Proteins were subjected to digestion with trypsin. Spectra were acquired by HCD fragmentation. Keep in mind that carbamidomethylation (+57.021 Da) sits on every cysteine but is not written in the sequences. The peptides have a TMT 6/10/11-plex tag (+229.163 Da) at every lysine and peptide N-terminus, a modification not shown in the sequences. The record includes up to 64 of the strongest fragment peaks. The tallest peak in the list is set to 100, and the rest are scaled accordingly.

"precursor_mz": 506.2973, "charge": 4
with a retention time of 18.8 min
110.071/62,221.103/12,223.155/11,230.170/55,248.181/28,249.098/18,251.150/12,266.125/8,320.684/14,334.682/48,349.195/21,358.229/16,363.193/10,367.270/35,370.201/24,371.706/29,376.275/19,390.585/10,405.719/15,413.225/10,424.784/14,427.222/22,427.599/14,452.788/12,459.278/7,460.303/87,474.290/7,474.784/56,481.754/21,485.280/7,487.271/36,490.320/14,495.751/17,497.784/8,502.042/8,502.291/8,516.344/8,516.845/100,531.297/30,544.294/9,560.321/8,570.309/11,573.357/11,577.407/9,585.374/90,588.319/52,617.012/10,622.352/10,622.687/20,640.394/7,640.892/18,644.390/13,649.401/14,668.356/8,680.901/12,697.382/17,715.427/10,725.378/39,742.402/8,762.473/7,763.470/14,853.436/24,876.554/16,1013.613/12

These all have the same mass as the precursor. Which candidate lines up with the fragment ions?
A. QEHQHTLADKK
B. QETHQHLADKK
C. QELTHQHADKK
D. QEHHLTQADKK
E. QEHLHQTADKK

B
For the b and y ions, the match counts are 8 for A, 16 for B, 6 for C, 6 for D and 6 for E.

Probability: 99%
Explained peaks: 376.28: y1 | 367.27: y2^2+ | 424.78: y3^2+ | 460.30: y4^2+ | 516.85: y5^2+ | 585.37: y6^2+ | 390.59: y6^3+ | 649.40: y7^2+ | 358.23: b1 | 487.27: b2 | 588.32: b3 | 725.38: b4 | 363.19: b4^2+ | 853.44: b5 | 427.22: b5^2+ | 495.75: b6^2+ | 640.39: y7-18^2+ | 640.89: y7-17^2+ | 570.31: b3-18 | 459.28: a2 | 560.32: a3 | 697.38: a4 | 502.04: precursor-17^4+ | 223.16: int(HL-28) | 251.15: int(HL) | 266.13: int(HQ) | 110.07: immonium H | 230.17: intact tag | 502.29: precursor-17^4+ iso1